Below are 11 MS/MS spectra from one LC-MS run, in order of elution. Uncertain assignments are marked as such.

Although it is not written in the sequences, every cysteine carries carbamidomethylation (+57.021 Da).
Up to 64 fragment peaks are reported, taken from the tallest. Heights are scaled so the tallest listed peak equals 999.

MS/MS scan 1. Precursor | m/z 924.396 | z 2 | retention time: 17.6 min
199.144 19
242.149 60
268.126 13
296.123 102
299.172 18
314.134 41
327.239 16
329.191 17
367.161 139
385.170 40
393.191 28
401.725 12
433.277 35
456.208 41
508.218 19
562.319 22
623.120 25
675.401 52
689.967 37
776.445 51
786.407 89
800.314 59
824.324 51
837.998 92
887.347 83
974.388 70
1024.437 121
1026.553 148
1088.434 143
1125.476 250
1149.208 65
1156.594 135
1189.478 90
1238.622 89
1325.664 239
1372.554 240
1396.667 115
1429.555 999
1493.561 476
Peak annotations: y3 +M(ox)AR at 393.191, y4 +D at 508.218, y7 +SYE at 887.347, y8 +S at 974.388, y9 +N at 1088.434, y10 +T at 1189.478, y13 +GSC at 1493.561, b3 +AGL at 242.149, y3-64 at 329.191, y9-64 at 1024.437, y10-64 at 1125.476, y13-64 at 1429.555
Leading candidate: AGLIGSCTNSSYEDM(ox)AR
Confidence: 99%
Modified residues: oxidation on M15 | Explained intensity: 54% | Backbone bonds with an ion: 8 of 16 | Protein match: Aconitate hydratase, mitochondrial (CHLRE_01g042750v5, A0A2K3E7I5) | Order not fixed by the main ion series: A1-L3, G5-C7, S11-E13, M15-R17

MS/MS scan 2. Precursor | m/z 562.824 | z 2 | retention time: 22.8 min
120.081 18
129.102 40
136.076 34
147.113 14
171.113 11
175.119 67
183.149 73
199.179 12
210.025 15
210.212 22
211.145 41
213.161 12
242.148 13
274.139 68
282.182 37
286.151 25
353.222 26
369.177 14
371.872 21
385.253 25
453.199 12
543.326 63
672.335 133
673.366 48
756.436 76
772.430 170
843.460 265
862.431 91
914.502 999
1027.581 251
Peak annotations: y1 +R at 175.119, y7 at 772.430, y8 +A at 843.460, y9 +A at 914.502, b2 +LP at 211.145, b3 +A at 282.182, b4 +A at 353.222, a2 at 183.149, AV internal at 171.113
Leading candidate: LPAAIEQAVGR
Confidence: 90%
Modified residues: none | Explained intensity: 63% | Backbone bonds with an ion: 4 of 10 | Protein match: Transmembrane 9 superfamily member (CHLRE_01g024350v5, A8HQ21) | Order not fixed by the main ion series: L1-P2, I5-G10

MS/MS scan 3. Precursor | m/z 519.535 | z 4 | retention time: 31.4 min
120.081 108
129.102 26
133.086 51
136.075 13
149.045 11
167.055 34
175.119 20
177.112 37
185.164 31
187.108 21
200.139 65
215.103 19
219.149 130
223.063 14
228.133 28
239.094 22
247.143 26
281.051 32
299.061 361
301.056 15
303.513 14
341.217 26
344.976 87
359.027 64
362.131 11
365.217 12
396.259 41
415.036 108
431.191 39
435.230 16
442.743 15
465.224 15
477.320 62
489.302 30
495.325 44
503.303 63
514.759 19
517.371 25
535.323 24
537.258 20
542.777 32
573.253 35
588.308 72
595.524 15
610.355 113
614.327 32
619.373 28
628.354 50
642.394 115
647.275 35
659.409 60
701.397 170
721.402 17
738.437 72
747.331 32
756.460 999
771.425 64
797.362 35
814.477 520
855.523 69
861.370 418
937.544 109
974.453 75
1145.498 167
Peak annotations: y4 at 489.302, y6 +GI at 659.409, y7 +P at 756.460, y8 +V at 855.523, b2 +FV at 247.143, y1-18 at 129.102, a2 at 219.149, PGIK internal at 396.259, PGIKV internal at 495.325, PGIKVD internal at 610.355, imm. F at 120.081
Leading candidate: FVDVM(ox)KEQNIVPGIKVDK
Confidence: 90%
Modified residues: oxidation on M5 | Explained intensity: 32% | Backbone bonds with an ion: 5 of 17 | Protein match: Fructose-bisphosphate aldolase 1, chloroplastic (ALDCHL, Q42690) | Order not fixed by the main ion series: F1-V2, D3-I10, G13-I14, K15-K18

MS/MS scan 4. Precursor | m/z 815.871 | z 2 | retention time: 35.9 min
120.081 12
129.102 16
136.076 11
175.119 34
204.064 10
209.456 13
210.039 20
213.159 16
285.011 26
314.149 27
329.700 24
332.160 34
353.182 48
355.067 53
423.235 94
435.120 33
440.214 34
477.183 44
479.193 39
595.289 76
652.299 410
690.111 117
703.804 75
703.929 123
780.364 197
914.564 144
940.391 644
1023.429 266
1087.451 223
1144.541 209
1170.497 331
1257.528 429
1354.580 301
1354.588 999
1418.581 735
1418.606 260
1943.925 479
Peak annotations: y1 +R at 175.119, y3 +FT at 423.235, y5 +GD at 595.289, y6 +G at 652.299, y7 +Q at 780.364, y8 +C at 940.391, y9 +M(ox) at 1087.451, y12 +PSF at 1418.581, b2 +VI at 213.159, y9-64 at 1023.429, y10-64 at 1170.497, y11-64 at 1257.528, y12-64 at 1354.588, PSF-18 internal at 314.149, PSF internal at 332.160, PSFM(ox) internal at 479.193, imm. F at 120.081
Leading candidate: VIPSFM(ox)CQGGDFTR
Confidence: 99%
Modified residues: oxidation on M6 | Explained intensity: 69% | Backbone bonds with an ion: 8 of 13 | Protein match: Peptidyl-prolyl cis-trans isomerase (CHLRE_13g588100v5, A8HUU9) | Order not fixed by the main ion series: V1-I2, P3-F5, G10-D11, F12-T13

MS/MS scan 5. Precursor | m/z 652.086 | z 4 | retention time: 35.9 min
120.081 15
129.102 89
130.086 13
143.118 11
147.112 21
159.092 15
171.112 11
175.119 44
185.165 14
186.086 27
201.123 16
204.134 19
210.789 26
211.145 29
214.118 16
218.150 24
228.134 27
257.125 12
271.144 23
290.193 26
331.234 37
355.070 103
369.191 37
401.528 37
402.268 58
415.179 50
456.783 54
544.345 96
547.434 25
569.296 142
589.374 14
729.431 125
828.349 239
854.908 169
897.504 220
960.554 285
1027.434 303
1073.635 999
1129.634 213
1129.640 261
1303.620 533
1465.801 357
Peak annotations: y1 +K at 147.112, y2 +A at 218.150, y3 +L at 331.234, y4 +A at 402.268, y6 +AA at 544.345, y8 +AN at 729.431, y10 +PA at 897.504, y15 at 1465.801, b9 at 828.349, b11 +AQ at 1027.434, b17(2+) at 854.908, y1-17 at 130.086, y2-17 at 201.123, a2 at 129.102, AAA internal at 214.118, AAN internal at 257.125, PIKDD internal at 569.296
Leading candidate: GVHAM(ox)GGMAAQIPIKDDPAANAAALAK
Confidence: 55%
Not ruled out: GVHAMGGM(ox)AAQIPIKDDPAANAAALAK 35%
The fragments leave the site open.
Protein match: Malate synthase (MS1, Q6X898)

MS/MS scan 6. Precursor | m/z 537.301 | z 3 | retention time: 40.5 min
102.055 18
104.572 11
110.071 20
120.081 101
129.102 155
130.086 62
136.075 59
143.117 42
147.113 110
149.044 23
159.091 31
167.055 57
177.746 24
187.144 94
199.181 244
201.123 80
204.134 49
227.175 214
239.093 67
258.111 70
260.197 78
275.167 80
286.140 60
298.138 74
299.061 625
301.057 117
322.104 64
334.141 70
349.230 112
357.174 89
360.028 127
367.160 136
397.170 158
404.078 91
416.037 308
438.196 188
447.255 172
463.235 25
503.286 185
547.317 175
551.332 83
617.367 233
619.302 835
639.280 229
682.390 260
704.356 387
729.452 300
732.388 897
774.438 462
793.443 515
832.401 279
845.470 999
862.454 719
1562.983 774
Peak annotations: y1 +K at 147.113, y2 +I at 260.197, y3(2+) +L at 187.144, y7 at 793.443, y12(2+) at 682.390, b6 at 704.356, b11(2+) at 619.302, b13(2+) +LI at 732.388, y1-18 at 129.102, y1-17 at 130.086, SSM(ox) internal at 322.104, SM(ox)V internal at 334.141, imm. E at 102.055, imm. F at 120.081
Leading candidate: VFKAEEISSM(ox)VLIK
Confidence: 90%
Modified residues: oxidation on M10 | Explained intensity: 32% | Backbone bonds with an ion: 6 of 13 | Order not fixed by the main ion series: V1-F2, K3-E6, S8-V11

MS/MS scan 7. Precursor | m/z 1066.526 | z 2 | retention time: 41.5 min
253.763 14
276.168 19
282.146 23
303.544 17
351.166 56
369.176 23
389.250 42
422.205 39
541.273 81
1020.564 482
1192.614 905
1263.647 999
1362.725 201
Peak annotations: y2 +TR at 276.168, y3 +L at 389.250, y10 at 1020.564, y12 +GD at 1192.614, y13 +A at 1263.647, y14 +V at 1362.725, b3 +(pyro)-QVA at 282.146, b4 +S at 369.176, b4-18 at 351.166, b5-18 at 422.205
Leading candidate: (pyro)-QVASATNDVAGDGTTTATVLTR
Confidence: 90%
Modified residues: cyclisation to pyroglutamate on the N-terminus | Explained intensity: 96% | Backbone bonds with an ion: 8 of 21 | Protein match: Mitochondrial chaperonin 60 (cpn60C, I2FKQ9) | Order not fixed by the main ion series: Q1-A3, A5-D8, G11-D12, G13-V19, T21-R22

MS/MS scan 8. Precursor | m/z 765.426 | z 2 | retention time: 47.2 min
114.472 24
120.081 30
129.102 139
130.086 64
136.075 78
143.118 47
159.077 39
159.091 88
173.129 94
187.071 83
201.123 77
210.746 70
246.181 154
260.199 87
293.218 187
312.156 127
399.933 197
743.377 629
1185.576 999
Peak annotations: y2 +VK at 246.181, b2 +VT at 201.123, b11 at 1185.576, y1-18 at 129.102, y1-17 at 130.086, b3-18 at 312.156, a2 at 173.129, DA-28 internal at 159.077, DA internal at 187.071
Leading candidate: VTELDKALEDAVVK
Confidence: 60%
Not ruled out: something else 40%

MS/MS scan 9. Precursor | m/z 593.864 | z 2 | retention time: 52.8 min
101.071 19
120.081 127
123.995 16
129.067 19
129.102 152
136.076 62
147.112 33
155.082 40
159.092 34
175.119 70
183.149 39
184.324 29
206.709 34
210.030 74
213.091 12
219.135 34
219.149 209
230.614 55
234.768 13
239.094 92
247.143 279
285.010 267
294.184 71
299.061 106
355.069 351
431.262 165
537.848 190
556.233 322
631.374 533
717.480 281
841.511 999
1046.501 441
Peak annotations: y1 +K at 147.112, y5 at 431.262, y7 +TV at 631.374, y9 +PL at 841.511, b2 +VF at 247.143, y1-18 at 129.102, a2 at 219.149, imm. F at 120.081
Leading candidate: VFVPLTVGGGIK
Confidence: 90%
Modified residues: none | Explained intensity: 48% | Backbone bonds with an ion: 5 of 11 | Protein match: Uncharacterized protein (CHLRE_11g481500v5, A0A2K3D8R8) | Order not fixed by the main ion series: V1-F2, P4-L5, T6-V7, G8-I11

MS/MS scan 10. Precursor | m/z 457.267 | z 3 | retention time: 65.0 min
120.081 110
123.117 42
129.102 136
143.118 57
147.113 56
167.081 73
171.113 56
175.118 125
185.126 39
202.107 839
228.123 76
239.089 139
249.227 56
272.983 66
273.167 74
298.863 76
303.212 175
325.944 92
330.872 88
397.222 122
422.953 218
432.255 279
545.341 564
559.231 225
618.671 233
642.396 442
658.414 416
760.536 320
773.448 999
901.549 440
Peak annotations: y1 +R at 175.118, y2 +K at 303.212, y3 +E at 432.255, y4 +L at 545.341, y5 +I at 658.414, y6 +D at 773.448, y7 +K at 901.549
Leading candidate: (pyro)-QMIIKDILEKR
Confidence: 99%
Modified residues: cyclisation to pyroglutamate on the N-terminus | Explained intensity: 45% | Backbone bonds with an ion: 7 of 10 | Order not fixed by the main ion series: Q1-I4

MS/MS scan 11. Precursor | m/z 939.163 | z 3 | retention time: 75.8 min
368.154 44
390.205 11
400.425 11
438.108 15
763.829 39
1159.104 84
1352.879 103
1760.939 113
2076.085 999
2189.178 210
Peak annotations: y16 at 1760.939, y19 +PAF at 2076.085, y20 +L at 2189.178, y21(2+) +Q at 1159.104, b3-18 at 368.154
Leading candidate: EQQLQLPAFPTTTIGSFPQTAEVRR
Confidence: 60%
Not ruled out: something else 40%

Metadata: The sample material stems from Chlamydomonas reinhardtii. Sample details: material: cells, membrane-enriched pellet; treatment: control (UV-B blocked); time: 16 h; medium: High Salt Medium. The sample was digested using trypsin. Note that the instrument was Q Exactive HF.